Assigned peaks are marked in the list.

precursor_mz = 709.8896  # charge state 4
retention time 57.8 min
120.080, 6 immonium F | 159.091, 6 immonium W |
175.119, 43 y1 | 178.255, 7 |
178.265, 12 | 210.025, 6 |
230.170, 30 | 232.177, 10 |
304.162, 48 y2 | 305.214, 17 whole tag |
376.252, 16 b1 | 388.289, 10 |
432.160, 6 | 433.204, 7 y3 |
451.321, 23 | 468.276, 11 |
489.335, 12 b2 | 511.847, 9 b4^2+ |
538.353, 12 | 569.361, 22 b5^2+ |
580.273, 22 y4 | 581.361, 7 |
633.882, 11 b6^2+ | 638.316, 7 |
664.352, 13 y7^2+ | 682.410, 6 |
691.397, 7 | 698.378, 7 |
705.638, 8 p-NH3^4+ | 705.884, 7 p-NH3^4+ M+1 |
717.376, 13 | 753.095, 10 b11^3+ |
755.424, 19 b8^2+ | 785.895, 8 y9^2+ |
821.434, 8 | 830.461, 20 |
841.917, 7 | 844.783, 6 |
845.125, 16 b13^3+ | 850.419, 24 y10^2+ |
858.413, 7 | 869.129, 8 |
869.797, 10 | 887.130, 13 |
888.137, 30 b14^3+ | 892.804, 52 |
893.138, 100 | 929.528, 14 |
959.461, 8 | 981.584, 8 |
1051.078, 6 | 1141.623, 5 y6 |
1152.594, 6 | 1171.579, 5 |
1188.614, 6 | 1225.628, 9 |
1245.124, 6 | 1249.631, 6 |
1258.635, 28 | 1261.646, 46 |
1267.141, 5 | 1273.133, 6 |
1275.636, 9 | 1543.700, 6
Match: (tmtpro)-AITK(tmtpro)DENEWK(tmtpro)EFEQ(deam)R
Match confidence: 0.99
Modifications: a TMTpro tag on the N-terminus, a TMTpro tag on K4, a TMTpro tag on K10 and deamidation on Q14
Molecular formula: C108[13C]21H201N25[15N]6O39
Calculated mass: 2835.5225 Da
Matched intensity: 38%
Cleavages seen: 11 of 14
Neutral mass: 2835.529 Da

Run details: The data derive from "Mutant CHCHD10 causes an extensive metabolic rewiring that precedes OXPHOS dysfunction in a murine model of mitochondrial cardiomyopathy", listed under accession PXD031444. The biological source of the sample is Mus musculus. Digest: trypsin. Note that the data were acquired on Orbitrap Fusion Lumos with HCD fragmentation.